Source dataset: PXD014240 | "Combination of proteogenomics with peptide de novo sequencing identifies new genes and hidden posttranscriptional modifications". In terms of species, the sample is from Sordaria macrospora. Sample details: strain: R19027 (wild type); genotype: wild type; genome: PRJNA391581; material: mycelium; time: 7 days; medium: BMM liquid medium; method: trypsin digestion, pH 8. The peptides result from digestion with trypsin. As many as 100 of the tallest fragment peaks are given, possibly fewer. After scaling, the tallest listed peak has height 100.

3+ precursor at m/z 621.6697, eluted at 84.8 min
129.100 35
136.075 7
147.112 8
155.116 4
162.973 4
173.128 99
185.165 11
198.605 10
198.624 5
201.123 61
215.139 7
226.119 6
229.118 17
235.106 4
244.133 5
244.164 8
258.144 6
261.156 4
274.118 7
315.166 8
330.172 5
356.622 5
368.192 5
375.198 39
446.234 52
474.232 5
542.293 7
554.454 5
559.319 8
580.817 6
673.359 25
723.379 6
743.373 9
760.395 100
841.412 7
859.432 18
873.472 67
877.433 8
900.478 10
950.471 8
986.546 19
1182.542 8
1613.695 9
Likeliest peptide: SLGSFIGNTLISNLAGGNK
Chance of being right: 0.99
Other contenders: none found
Mods: none
Formula: C81H135N23O27
Monoisotopic mass: 1861.9898 Da
Matched intensity: 75%
Bonds covered: 11 of 18
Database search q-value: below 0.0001
Species: Sordaria macrospora
Precursor neutral mass: 1861.987 Da
Peak identities: 147.11 [y(1)+]; 173.13 [a(2)+]; 201.12 [b(2)+]; 215.14 [internal TL]; 235.11 [internal SF]; 244.13 [y(2)-NH3+]; 258.14 [b(3)+]; 261.16 [y(2)+]; 315.17 [internal ISN]; 375.20 [y(4)+]; 446.23 [y(5)+]; 474.23 [b(5)-H2O+]; 542.29 [y(6)-NH3+]; 559.32 [y(6)+]; 673.36 [y(7)+]; 743.37 [y(8)-NH3+]; 760.40 [y(8)+]; 859.43 [b(9)-H2O+]; 873.47 [y(9)+]; 877.43 [b(9)+]; 986.55 [y(10)+]